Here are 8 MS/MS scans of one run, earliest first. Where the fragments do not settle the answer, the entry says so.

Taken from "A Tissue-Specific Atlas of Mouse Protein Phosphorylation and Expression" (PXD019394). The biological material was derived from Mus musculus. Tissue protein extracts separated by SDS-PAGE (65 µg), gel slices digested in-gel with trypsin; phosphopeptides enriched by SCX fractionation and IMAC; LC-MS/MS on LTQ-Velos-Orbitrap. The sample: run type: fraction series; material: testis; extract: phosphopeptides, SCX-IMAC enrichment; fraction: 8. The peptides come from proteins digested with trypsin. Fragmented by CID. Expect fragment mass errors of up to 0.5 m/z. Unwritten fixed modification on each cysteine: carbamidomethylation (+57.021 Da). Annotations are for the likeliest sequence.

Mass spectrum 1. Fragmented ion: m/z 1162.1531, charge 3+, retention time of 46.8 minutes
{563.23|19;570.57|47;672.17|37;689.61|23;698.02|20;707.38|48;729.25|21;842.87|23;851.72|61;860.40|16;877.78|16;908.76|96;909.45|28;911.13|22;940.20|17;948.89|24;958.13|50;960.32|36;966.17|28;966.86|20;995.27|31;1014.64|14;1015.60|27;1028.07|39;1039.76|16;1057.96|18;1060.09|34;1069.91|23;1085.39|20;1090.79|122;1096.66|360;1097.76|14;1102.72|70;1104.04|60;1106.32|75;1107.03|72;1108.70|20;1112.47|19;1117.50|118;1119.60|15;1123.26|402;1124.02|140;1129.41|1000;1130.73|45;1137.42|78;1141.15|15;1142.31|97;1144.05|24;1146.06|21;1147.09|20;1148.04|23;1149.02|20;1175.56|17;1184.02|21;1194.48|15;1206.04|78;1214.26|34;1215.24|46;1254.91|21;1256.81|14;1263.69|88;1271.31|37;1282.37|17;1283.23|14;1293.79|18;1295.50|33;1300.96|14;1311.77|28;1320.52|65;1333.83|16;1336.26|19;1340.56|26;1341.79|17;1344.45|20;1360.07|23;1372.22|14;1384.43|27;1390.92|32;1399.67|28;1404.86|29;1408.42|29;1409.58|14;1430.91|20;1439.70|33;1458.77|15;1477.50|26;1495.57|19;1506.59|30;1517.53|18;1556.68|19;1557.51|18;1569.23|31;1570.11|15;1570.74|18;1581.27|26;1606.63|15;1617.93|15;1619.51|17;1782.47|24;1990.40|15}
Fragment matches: 707.38 [y6], 1142.31 [y10], 729.25 [y13++], 908.76 [y16++], 1206.04 [y21++], 1263.69 [y22++], 1384.43 [y24++], 1782.47 [b15], 1399.67 [y25-H3PO4++], 1408.42 [b25-H3PO4++], 1129.41 [precursor-H3PO4+++]
Suggested sequence: GTFS[Phospho]DQELDAQS[Phospho]LDDEDDSLQHAVHPALNR via the M+1 peak
How sure: toss-up
Also possible: GT[Phospho]FSDQELDAQS[Phospho]LDDEDDSLQHAVHPALNR via the M+1 peak (long shot)
The doubt is over which residue is modified.

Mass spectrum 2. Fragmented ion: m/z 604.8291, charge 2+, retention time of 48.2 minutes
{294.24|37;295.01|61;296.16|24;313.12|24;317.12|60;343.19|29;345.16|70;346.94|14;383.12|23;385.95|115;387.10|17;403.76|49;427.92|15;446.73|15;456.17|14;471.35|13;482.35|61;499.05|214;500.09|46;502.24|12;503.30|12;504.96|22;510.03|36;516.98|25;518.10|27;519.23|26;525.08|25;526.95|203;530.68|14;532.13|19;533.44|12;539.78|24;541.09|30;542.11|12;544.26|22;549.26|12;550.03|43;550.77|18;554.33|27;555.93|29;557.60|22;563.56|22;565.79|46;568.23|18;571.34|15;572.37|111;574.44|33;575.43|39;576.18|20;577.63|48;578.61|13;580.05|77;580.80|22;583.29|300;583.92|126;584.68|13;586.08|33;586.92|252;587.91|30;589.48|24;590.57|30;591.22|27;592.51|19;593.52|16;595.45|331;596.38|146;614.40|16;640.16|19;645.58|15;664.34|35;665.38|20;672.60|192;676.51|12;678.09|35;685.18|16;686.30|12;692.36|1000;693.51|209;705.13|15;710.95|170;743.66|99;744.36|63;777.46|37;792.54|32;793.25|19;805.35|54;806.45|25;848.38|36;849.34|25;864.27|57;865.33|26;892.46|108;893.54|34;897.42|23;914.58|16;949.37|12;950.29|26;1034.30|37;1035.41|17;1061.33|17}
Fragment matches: 345.16 [y3], 482.35 [y4], 595.45 [y5], 692.36 [y6], 805.35 [y7], 892.46 [y8], 526.95 [y9++], 317.12 [b2], 864.27 [b7], 385.95 [b3-H2O], 499.05 [b4-H2O], 387.10 [b3-H2O iso1], 500.09 [b4-H2O iso1], 596.38 [y5 iso1], 693.51 [y6 iso1], 806.45 [y7 iso1], 865.33 [b7 iso1], 893.54 [y8 iso1]
Suggested sequence: [Carbamyl]-LCSIPIHGIR
How sure: very likely

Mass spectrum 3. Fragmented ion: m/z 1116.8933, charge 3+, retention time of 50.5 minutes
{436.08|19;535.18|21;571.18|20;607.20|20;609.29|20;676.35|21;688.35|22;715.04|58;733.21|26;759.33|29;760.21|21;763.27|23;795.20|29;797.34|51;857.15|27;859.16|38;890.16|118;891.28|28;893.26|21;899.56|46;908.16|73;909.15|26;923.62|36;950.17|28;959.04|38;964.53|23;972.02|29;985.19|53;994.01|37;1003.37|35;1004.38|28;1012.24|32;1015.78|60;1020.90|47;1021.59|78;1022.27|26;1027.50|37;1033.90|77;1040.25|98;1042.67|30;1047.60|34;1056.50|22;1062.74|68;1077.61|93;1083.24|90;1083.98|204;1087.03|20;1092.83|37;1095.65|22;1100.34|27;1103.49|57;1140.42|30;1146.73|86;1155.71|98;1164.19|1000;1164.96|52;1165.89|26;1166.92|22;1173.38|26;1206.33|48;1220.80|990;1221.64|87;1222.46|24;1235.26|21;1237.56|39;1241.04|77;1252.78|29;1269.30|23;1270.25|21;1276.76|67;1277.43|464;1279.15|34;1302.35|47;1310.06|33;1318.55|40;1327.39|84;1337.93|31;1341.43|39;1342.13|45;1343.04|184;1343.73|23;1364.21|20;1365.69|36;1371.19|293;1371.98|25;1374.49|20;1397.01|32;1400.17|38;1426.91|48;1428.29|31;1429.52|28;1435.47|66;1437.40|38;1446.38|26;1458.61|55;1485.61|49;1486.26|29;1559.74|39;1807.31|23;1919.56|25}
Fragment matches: 1047.60 [y9], 1164.19 [y22++], 1220.80 [y23++], 1277.43 [y24++], 1343.04 [y25++], 1371.19 [y26++], 1435.47 [y27++], 1040.25 [y29+++], 1083.24 [y30+++], 607.20 [b5], 795.20 [b7], 1021.59 [b9], 1318.55 [b12]
Suggested sequence: TEFTQGMILPTVNGESVDPVGQPALKTETCK via the M+1 peak
How sure: very likely

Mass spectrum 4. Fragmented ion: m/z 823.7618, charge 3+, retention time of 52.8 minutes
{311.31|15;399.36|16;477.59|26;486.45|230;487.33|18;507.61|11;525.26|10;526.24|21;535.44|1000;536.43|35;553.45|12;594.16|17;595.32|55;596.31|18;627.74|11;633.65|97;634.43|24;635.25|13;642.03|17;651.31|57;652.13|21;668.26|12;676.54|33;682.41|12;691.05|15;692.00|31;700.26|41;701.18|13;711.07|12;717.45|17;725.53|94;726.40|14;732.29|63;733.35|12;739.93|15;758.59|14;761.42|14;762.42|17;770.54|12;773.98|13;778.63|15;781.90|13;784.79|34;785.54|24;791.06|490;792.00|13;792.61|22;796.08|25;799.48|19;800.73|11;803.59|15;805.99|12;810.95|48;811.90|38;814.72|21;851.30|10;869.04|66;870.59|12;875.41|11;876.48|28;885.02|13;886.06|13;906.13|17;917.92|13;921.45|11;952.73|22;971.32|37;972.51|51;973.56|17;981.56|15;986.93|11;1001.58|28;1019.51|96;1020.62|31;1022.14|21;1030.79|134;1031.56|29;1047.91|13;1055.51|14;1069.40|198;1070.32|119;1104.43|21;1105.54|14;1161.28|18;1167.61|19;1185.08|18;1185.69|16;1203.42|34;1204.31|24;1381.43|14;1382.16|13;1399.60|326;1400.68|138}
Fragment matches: 595.32 [y5], 972.51 [y8], 1069.40 [y9], 535.44 [y9++], 633.65 [y11++], 725.53 [y13++], 869.04 [y16++], 1030.79 [y19++], 732.29 [b6], 1019.51 [b9], 1203.42 [b11], 1399.60 [b13], 971.32 [y9-H3PO4], 876.48 [y17-H3PO4++], 1001.58 [b9-H2O], 651.31 [b13-H3PO4++], 486.45 [y9-H3PO4++ or y8++], 791.06 [precursor-H3PO4+++], 596.31 [y5 iso1], 733.35 [b6 iso1], 973.56 [y8 iso1], 1020.62 [b9 iso1], 1070.32 [y9 iso1], 1204.31 [b11 iso1], 1400.68 [b13 iso1]
Suggested sequence: KLS[Phospho]PLISSLPSPVPPLS[Phospho]PVHSR via the M+1 peak
How sure: near certain

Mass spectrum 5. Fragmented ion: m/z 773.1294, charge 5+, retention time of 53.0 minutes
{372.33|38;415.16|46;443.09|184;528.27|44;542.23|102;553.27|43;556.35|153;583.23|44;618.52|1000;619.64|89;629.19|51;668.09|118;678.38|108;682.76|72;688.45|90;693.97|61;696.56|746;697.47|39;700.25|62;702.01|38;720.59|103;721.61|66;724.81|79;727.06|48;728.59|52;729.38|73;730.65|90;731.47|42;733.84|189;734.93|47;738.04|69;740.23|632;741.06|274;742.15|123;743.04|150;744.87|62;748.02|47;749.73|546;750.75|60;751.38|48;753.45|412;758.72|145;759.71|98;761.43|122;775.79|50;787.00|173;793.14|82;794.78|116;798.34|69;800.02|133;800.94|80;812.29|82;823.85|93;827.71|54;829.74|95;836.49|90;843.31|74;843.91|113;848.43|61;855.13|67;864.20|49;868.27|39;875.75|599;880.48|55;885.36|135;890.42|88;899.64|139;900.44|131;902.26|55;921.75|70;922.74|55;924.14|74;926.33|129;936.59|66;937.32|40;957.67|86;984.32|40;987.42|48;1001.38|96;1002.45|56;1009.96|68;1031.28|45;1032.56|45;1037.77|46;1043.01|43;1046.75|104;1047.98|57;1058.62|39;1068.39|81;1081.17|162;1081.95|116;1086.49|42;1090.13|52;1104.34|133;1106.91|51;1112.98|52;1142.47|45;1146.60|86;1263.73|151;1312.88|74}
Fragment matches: 618.52 [y11++], 668.09 [y12++], 696.56 [y13++], 740.23 [y14++], 556.35 [b9++], 678.38 [b11++], 743.04 [b12++], 1046.75 [b17++], 1263.73 [b22++], 926.33 [b8-H2O], 693.97 [b12-H3PO4++], 751.38 [b13-H3PO4++], 1106.91 [b19-H3PO4++], 1142.47 [b20-H3PO4++], 787.00 [b14-H3PO4++ or y22-H2O+++], 812.29 [y7 or b7-NH3], 753.45 [precursor-H3PO4^5]
Suggested sequence: S[Phospho]AFKLDSDS[Phospho]DEEDAQFFSMASGVPQTPAPEPSRR via the M+2 peak
How sure: toss-up
Also possible: S[Phospho]AFKLDS[Phospho]DSDEEDAQFFSMASGVPQTPAPEPSRR via the M+2 peak (long shot); S[Phospho]AFKLDSDSDEEDAQFFS[Phospho]MASGVPQTPAPEPSRR via the M+2 peak (long shot)
The doubt is over which residue is modified.

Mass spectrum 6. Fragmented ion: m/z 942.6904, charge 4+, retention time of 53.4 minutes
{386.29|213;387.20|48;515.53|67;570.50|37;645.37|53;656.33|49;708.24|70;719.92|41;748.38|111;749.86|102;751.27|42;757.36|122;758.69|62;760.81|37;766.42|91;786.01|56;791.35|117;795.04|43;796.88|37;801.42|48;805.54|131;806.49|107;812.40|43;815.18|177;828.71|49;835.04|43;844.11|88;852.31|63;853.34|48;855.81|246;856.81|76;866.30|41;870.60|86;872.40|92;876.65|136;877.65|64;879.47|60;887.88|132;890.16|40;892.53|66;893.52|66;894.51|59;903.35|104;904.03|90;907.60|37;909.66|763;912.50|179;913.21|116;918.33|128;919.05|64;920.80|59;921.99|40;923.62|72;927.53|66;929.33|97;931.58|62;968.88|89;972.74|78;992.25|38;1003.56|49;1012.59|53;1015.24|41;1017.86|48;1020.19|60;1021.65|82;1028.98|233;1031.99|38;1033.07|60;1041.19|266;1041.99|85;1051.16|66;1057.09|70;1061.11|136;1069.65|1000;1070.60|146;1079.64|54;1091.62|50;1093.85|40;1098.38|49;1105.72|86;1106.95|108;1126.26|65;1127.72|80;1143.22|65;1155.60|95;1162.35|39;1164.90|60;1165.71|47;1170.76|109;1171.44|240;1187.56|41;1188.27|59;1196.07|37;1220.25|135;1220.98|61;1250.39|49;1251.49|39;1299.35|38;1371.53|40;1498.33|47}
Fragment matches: 656.33 [y6], 929.33 [y9], 748.38 [y15++], 805.54 [y16++], 1012.59 [y20++], 1041.19 [y21++], 1069.65 [y22++], 1126.26 [y23++], 844.11 [b15++], 872.40 [b16++], 1028.98 [b19++], 1079.64 [b20++], 766.42 [b14-H3PO4++], 795.04 [b15-H3PO4++], 887.88 [b17-H3PO4++], 923.62 [b18-H3PO4++], 912.50 [y18++ or y9-NH3]
Suggested sequence: ANQSRPNS[Phospho]S[Phospho]ALETLGGEALTNGGLELPSSVTPSHSK via the M+1 peak
How sure: long shot
Also possible: ANQS[Phospho]RPNS[Phospho]SALETLGGEALTNGGLELPSSVTPSHSK via the M+1 peak (long shot); ANQS[Phospho]RPNSS[Phospho]ALETLGGEALTNGGLELPSSVTPSHSK via the M+1 peak (long shot)
The doubt is over which residue is modified.

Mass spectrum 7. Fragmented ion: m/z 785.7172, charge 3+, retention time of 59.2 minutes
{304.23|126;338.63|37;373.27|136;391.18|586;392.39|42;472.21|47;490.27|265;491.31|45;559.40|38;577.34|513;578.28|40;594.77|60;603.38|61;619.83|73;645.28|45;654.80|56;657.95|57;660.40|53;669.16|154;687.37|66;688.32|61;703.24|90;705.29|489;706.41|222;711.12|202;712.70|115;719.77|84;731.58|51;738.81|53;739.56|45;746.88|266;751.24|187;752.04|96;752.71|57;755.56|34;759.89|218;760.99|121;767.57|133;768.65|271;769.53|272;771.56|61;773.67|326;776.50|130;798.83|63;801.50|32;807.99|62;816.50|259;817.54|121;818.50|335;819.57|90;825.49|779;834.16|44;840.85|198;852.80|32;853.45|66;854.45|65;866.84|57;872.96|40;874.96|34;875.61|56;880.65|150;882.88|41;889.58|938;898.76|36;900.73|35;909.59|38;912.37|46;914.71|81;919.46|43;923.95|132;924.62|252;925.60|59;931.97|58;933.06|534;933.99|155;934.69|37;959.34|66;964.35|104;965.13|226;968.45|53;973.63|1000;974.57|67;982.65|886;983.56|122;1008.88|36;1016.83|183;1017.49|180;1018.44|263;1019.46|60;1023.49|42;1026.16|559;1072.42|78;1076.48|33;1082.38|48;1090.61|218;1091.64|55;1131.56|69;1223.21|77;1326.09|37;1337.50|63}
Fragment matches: 304.23 [y2], 391.18 [y3], 490.27 [y4], 577.34 [y5], 705.29 [y6], 818.50 [y7], 1018.44 [y9], 1131.56 [y10], 373.27 [b3], 645.28 [b6], 669.16 [b12++], 712.70 [b13++], 825.49 [b15++], 889.58 [b16++], 933.06 [b17++], 982.65 [b18++], 1026.16 [b19++], 1090.61 [b20++], 472.21 [y4-H2O], 687.37 [y6-H2O], 619.83 [b12-H3PO4++], 719.77 [b14-H3PO4++], 759.89 [b14-H2O++], 776.50 [b15-H3PO4++], 816.50 [b15-H2O++], 840.85 [b16-H3PO4++], 880.65 [b16-H2O++], 923.95 [b17-H2O++], 973.63 [b18-H2O++], 491.31 [y4 iso1], 578.28 [y5 iso1], 706.41 [y6 iso1], 819.57 [y7 iso1]
Suggested sequence: SRESANQPS[Phospho]SVLSLLQSVSER via the M+1 peak
How sure: toss-up
Also possible: SRESANQPSS[Phospho]VLSLLQSVSER via the M+1 peak (long shot); SRES[Phospho]ANQPSSVLSLLQSVSER via the M+1 peak (long shot); S[Phospho]RESANQPSSVLSLLQSVSER via the M+1 peak (long shot)
The doubt is over which residue is modified.

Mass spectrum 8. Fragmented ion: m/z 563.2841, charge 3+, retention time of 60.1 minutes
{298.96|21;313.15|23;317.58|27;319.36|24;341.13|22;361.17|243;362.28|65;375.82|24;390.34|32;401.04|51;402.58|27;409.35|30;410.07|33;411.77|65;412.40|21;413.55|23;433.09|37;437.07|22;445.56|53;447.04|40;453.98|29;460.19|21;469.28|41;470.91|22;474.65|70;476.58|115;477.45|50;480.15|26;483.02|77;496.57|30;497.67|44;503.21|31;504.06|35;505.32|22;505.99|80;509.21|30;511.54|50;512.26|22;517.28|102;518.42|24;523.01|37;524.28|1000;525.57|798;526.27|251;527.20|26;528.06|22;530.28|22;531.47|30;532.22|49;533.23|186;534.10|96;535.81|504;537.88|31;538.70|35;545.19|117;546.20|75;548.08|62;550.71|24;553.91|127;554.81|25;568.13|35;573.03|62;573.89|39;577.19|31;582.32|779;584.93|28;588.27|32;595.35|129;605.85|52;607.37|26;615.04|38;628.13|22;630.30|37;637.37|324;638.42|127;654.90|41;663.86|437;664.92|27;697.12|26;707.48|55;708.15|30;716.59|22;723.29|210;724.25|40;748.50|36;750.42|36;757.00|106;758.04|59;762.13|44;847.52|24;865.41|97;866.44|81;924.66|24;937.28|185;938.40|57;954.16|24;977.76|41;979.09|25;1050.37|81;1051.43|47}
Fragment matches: 361.17 [y2], 524.28 [y3], 637.37 [y4], 750.42 [y5], 865.41 [y6], 723.29 [b7], 937.28 [b9], 1050.37 [b10], 525.57 [b10++], 663.86 [b12++], 533.23 [b11-H3PO4++], 582.32 [b11++ or y9++], 757.00 [b13++ or y13-H2O++], 638.42 [y4 iso1], 724.25 [b7 iso1], 938.40 [b9 iso1], 1051.43 [b10 iso1]
Suggested sequence: RGSGS[Phospho]VVVDLLYWR via the M+1 peak
How sure: likely
Also possible: RGS[Phospho]GSVVVDLLYWR via the M+1 peak (long shot)
The doubt is over which residue is modified.